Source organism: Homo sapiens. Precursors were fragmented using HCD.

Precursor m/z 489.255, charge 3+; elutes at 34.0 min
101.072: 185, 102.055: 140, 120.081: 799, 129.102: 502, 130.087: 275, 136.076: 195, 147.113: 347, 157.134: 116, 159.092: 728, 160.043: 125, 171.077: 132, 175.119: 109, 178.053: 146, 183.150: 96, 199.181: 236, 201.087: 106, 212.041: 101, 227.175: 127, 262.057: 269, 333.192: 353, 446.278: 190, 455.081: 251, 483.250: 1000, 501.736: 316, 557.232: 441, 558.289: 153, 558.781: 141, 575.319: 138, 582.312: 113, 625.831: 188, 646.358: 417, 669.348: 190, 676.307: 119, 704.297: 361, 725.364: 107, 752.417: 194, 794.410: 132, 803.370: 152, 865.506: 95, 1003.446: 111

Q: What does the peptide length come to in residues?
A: A total of 12 residues.

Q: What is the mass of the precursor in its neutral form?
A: It is 1464.743 Da, since (m/z − 1.00728) × 3 gives that value.

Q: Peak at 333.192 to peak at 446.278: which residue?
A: The gap amounts to 113.086; the matching residue is leucine or isoleucine (L/I) at residue mass 113.084.

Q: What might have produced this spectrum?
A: QSSDRFVAELWK, near certain, 99%

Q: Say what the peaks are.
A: a1 = 101.072, E immonium = 102.055, F immonium = 120.081, y1-H2O = 129.102, y1-NH3 = 130.087, y1 = 147.113, W immonium = 159.092, int(AE) = 201.087, y2 = 333.192, y3 = 446.278, prec-H2O+++ = 483.250, b9-H2O++ = 501.736, b5-NH3 = 557.232, y4-NH3 = 558.289, y4 = 575.319, y9++ = 582.312, y10++ = 625.831, y5 = 646.358, y11++ = 669.348, b6-NH3 = 704.297, b7-NH3 = 803.370, b9-NH3 = 1003.446

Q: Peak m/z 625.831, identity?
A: m/z 625.831 is labelled y10++, which refers to the last 10 residues (SDRFVAELWK), charge 2+.

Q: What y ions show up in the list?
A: y1, y2, y3, y4, y5, y9, y10 and y11.

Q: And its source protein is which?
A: Myosin-10 (MYH10, P35580), residues 609 to 620.

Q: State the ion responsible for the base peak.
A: m/z 483.250 corresponds to prec-H2O+++, i.e. the whole peptide after loss of water.